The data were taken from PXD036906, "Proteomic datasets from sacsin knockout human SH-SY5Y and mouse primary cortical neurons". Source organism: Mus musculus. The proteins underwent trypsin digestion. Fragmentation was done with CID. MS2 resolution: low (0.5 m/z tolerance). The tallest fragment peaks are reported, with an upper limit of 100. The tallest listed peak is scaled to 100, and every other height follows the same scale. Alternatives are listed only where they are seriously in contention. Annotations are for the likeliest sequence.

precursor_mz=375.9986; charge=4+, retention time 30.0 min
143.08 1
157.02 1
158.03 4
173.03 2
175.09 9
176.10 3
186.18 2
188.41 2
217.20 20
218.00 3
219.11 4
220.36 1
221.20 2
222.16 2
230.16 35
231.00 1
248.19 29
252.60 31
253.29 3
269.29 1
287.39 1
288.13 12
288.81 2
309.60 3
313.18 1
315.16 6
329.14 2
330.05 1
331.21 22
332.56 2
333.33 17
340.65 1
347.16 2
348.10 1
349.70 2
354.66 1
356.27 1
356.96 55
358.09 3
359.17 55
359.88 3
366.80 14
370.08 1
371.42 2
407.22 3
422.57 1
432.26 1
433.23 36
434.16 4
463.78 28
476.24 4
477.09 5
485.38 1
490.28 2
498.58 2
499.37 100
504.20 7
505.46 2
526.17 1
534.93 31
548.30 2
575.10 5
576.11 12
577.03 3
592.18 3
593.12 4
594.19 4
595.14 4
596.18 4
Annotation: 433.23 y(2); 217.20 y(2)²⁺; 504.20 y(3); 252.60 y(3)²⁺; 288.13 y(4)²⁺; 463.78 b(4)²⁺; 499.37 b(5)²⁺; 534.93 b(6)²⁺; 359.17 b(2)²⁺ or y(1)-NH3; 434.16 y(2)+i
What it could be:
- (tmt)-K(tmt)EPLAAGK(tmt), firm
Mods: a TMT 6/10/11-plex tag on the N-terminus, a TMT 6/10/11-plex tag on K1 and a TMT 6/10/11-plex tag on K8
Chemical formula: C60[13C]12H124N13[15N]3O17
Calculated monoisotopic mass: 1499.9644 Da
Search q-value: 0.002
Organism: Mus musculus
Precursor neutral mass: 1499.965 Da
Order not shown by the fragments: K1-L4, G7-K8